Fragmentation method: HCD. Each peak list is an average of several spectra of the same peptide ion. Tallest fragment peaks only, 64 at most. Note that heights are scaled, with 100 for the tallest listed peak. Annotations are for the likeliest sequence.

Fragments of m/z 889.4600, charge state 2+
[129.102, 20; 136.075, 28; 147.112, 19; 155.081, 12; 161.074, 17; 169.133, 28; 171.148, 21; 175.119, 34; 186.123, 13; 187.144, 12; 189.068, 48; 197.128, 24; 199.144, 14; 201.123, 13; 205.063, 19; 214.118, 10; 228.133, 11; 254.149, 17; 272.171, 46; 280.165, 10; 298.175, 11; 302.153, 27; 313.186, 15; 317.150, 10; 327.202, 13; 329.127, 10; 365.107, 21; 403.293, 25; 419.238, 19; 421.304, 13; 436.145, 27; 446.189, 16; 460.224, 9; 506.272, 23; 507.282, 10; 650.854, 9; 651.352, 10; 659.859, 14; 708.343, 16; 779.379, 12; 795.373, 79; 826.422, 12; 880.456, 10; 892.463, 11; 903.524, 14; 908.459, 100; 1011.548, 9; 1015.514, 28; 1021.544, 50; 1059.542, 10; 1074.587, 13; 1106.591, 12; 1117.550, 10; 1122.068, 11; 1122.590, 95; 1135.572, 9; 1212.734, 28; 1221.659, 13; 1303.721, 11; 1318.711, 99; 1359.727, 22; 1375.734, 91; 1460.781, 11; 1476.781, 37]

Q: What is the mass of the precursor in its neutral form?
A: M = (m/z − 1.00728) × 2 = 1776.905 Da.

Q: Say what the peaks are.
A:
- 175.119: y1+ +R
- 272.171: y2+ +P
- 419.238: y3+ +F
- 506.272: y4+ +S
- 795.373: y6+ +CW
- 908.459: y7+ +L
- 1021.544: y8+ +I
- 1122.590: y9+ +T
- 1221.659: y10+ +V
- 1318.711: y11+ +P
- 659.859: y11++
- 1375.734: y12+ +G
- 1476.781: y13+ +T
- 189.068: b2+ +GM
- 302.153: b3+ +L
- 460.224: b5+ +TG
- 1359.727: b13+
- 650.854: y11-H2O++
- 651.352: y11-NH3++
- 161.074: a2+
- 880.456: prec-H2O++
- 155.081: internal GP
- 169.133: internal PV-CO
- 197.128: internal PV
- 201.123: internal VT
- 254.149: internal GPV
- 280.165: internal PVT-H2O
- 298.175: internal PVT
- 507.282: y4+ isotope

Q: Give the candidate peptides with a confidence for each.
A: GMLTGPVTILCWSFPR
Estimated confidence: 0.99
Alternative assignments: -

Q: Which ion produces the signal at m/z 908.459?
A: The annotation at m/z 908.459 is y7+, which stands for the last 7 residues (LCWSFPR), charge 1+.

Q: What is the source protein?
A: 5-methyltetrahydropteroyltriglutamate--homocysteine methyltransferase (metE, P25665), residues 550 to 565.

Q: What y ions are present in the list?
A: y1, y2, y3, y4, y6, y7, y8, y9, y10, y11, y12 and y13.

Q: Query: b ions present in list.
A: b2, b3, b5 and b13.